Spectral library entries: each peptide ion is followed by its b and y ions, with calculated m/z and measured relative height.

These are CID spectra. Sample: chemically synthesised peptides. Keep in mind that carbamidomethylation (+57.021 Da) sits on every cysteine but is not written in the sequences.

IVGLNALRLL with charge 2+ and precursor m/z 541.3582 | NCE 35
213.160=18 b2
245.186=10 y2
270.181=12 b3
383.265=9 b4
401.287=22 y3
406.771=1 y7++
419.269=32 b8++
435.282=5 y8++
475.811=34 b9++
484.816=9 y9++
497.308=11 b5
514.371=28 y4
568.345=8 b6
585.408=18 y5
681.429=6 b7
699.451=56 y6
812.535=6 y7
837.531=30 b8
869.557=100 y8
950.615=6 b9
968.625=4 y9

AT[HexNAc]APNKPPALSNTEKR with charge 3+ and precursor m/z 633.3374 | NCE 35
216.632=1 y3++
267.156=5 y4++
303.214=46 y2
324.177=3 y5++
367.693=5 y6++
376.171=7 b2
424.235=5 y7++
432.257=14 y3
442.230=4 b7++
447.209=2 b3
459.754=5 y8++
490.756=5 b8++
508.280=45 y9++
526.275=7 b9++
533.304=91 y4
544.261=5 b4
556.807=24 y10++
582.817=3 b10++
620.854=53 y11++
647.347=2 y5
658.304=5 b5
677.875=4 y12++
683.354=4 b12++
726.402=71 y13++
733.878=15 b13++
734.379=25 y6
761.920=100 y14++
786.399=5 b6
798.399=14 b14++
862.447=18 b15++
883.452=2 b7
913.984=2 y15++
918.500=1 y8
1051.542=1 b9
1112.606=20 y10
1522.834=3 y14

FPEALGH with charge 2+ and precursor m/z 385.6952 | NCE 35
156.077=11 y1
213.098=6 y2
245.128=12 b2
312.161=100 y6++
326.182=4 y3
374.171=14 b3
397.219=7 y4
526.262=26 y5
558.292=2 b5
615.314=2 b6
623.315=14 y6

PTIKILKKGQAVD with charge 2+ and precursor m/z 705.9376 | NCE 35
312.192=2 b3
397.779=1 b7++
440.287=8 b4
461.826=2 b8++
490.337=2 b9++
550.345=3 y10++
553.371=7 b5
554.366=11 b10++
589.885=23 b11++
606.887=12 y11++
617.325=18 y6
639.419=100 b12++
657.411=9 y12++
666.455=19 b6
745.420=13 y7
794.550=6 b7
858.504=17 y8
922.645=6 b8
971.588=17 y9
979.666=3 b9
1099.683=4 y10
1107.725=1 b10

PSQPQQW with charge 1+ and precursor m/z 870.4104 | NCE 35
313.151=3 b3
333.156=12 y2
410.203=1 b4
461.214=2 y3
538.262=11 b5
558.267=100 y4
666.321=40 b6
686.326=7 y5

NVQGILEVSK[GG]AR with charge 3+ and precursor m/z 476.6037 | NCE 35
175.119=2 y1
214.119=17 b2
246.156=7 y2
288.167=5 y4++
337.701=12 y5++
342.177=6 b3
399.199=2 b4
402.222=2 y6++
458.764=8 y7++
488.294=6 y3
512.283=4 b5
515.306=3 y8++
543.817=25 y9++
575.326=21 y4
591.828=3 b10++
607.846=100 y10++
625.367=2 b6
657.380=6 y11++
674.394=8 y5
754.409=5 b7
803.437=3 y6
853.478=1 b8
916.521=1 y7

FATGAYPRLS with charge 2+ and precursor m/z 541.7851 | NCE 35
219.113=19 b2
318.179=2 y5++
320.160=14 b3
353.698=2 y6++
375.235=10 y3
377.182=10 b4
382.208=3 y7++
432.722=95 b8++
448.219=29 b5
468.251=4 y9++
472.288=81 y4
489.264=100 b9++
611.282=33 b6
635.351=70 y5
706.388=19 y6
708.335=2 b7
763.410=35 y7
864.457=48 y8
935.495=4 y9
977.520=3 b9

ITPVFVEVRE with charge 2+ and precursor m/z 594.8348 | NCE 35
215.139=5 b2
304.162=2 y2
403.230=1 y3
411.260=2 b4
487.769=100 y8++
521.308=11 b9++
532.273=4 y4
538.293=14 y9++
558.329=5 b5
631.341=3 y5
657.397=2 b6
778.409=6 y6
786.440=2 b7
885.508=2 b8
974.531=39 y8
1041.609=1 b9
1075.578=2 y9

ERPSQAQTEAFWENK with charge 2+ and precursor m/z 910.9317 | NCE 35
261.156=8 y2
286.151=6 b2
390.198=8 y3
470.236=2 b4
512.740=2 y8++
514.244=4 b9++
549.762=2 b10++
576.278=31 y4
598.294=5 b5
623.297=4 b11++
669.331=11 b6
676.318=2 y11++
716.336=8 b12++
723.346=31 y5
768.360=6 y13++
780.857=13 b13++
794.383=45 y6
797.390=33 b7
837.879=13 b14++
846.410=61 y14++
898.438=11 b8
923.426=8 y7
1024.473=21 y8
1027.480=52 b9
1098.517=59 b10
1152.532=5 y9
1223.569=12 y10
1245.586=100 b11
1351.628=2 y11
1431.665=55 b12
1438.660=2 y12
1535.713=49 y13
1560.708=100 b13
1674.751=22 b14

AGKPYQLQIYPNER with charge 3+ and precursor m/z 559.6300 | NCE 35
257.161=23 b3
258.132=12 y4++
323.171=5 b6++
339.664=27 y5++
379.713=13 b7++
396.206=8 y6++
418.204=4 y3
443.743=47 b8++
460.235=14 y7++
500.285=52 b9++
515.257=97 y4
516.777=30 y8++
517.277=12 b5
581.816=16 b10++
630.343=17 b11++
645.336=20 b6
678.321=100 y5
710.865=10 y11++
758.420=19 b7
774.912=2 y12++
791.405=58 y6
803.423=2 y13++
886.478=17 b8
919.463=11 y7
999.562=12 b9
1032.547=2 y8
1162.625=2 b10

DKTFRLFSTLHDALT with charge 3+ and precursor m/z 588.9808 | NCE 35
233.150=4 y2
244.129=4 b2
454.753=4 b7++
502.756=4 y9++
673.864=11 b11++
710.883=9 y12++
731.378=15 b12++
761.430=25 b6
766.896=45 b13++
823.438=100 b14++
857.436=2 y8

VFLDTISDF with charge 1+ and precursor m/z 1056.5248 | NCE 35
360.228=9 b3
368.145=1 y3
475.255=16 b4
481.229=2 y4
576.303=25 b5
582.277=5 y5
689.387=100 b6
697.304=7 y6
776.419=17 b7
810.388=11 y7
891.446=76 b8
957.456=2 y8